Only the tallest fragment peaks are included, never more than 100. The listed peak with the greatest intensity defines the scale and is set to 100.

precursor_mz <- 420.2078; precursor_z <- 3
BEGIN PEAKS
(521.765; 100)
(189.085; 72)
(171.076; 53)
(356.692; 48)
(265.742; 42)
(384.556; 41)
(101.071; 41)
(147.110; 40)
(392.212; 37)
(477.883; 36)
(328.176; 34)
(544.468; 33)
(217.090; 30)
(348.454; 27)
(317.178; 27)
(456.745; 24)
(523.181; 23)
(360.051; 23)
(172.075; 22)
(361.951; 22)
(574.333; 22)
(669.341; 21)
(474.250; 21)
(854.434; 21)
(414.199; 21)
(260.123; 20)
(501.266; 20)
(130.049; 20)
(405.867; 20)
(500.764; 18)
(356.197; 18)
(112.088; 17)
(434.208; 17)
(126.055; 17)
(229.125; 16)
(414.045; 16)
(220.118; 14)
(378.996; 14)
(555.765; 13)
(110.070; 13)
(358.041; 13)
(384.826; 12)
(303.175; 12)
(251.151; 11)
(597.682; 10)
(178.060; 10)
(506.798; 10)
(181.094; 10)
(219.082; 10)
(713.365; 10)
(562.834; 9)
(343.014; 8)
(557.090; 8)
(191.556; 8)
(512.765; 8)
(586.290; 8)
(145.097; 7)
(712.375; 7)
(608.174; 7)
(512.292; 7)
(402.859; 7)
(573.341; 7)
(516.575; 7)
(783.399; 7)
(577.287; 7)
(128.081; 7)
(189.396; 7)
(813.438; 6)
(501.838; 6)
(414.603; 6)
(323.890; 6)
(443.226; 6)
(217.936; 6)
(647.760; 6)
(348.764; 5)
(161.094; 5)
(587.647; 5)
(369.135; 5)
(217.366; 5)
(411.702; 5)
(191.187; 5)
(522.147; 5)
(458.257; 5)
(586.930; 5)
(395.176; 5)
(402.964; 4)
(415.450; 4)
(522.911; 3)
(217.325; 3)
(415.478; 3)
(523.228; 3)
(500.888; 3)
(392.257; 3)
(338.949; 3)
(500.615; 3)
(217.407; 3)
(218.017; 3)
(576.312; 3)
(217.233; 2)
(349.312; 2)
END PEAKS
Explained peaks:
| m/z | ion |
|---|---|
| 512.292 | y4 |
| 712.375 | y6 |
| 356.692 | y6^2 |
| 783.399 | y7 |
| 392.212 | y7^2 |
| 854.434 | y8 |
| 521.765 | y10^2 |
| 586.290 | y11^2 |
| 512.765 | y10-H2O^2 |
| 577.287 | y11-H2O^2 |
| 189.085 | a2 |
| 414.199 | p-H2O^3 |
| 260.123 | internal-STA |
| 110.070 | imm(H) |
Likeliest peptide: SESTAAAEHKGK(+43.01), 70% or SESTAAAEHK(+43.01)GK, 5%

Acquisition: The sample was sourced from Homo sapiens. The proteins were cleaved with trypsin. Instrument for these spectra: 6550 iFunnel Q-TOF LC/MS.